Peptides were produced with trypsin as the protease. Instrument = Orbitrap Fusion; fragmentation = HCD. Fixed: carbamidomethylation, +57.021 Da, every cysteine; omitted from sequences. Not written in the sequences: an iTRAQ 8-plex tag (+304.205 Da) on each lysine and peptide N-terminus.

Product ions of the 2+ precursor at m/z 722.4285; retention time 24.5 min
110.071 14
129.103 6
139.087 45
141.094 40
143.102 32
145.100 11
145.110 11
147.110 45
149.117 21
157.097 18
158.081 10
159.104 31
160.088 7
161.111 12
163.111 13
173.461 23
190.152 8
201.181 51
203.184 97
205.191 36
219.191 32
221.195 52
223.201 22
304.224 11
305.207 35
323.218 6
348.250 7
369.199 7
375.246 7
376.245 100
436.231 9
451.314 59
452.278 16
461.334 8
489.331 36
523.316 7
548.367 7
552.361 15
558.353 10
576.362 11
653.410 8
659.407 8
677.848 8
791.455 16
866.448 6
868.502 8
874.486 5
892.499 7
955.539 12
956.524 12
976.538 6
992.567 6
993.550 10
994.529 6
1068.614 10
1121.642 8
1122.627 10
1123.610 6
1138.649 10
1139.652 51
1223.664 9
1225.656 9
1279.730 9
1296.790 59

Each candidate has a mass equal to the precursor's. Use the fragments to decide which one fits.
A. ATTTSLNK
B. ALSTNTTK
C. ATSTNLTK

The answer is B. Ion types: b and y; matched: 4 for A, 12 for B and 6 for C.

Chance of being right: 99%
Ion assignments:
- 376.25: b1
- 451.31: y1
- 489.33: b2
- 791.46: b5
- 552.36: y2
- 955.54: y6
- 576.36: b3
- 993.55: b7
- 1068.61: y7
- 558.35: b3-H2O
- 461.33: a2
- 868.50: y5
- 659.41: b4-H2O
- 653.41: y3
- 548.37: a3
- 892.50: b6
- 348.25: a1
- 976.54: b7-NH3
- 874.49: b6-H2O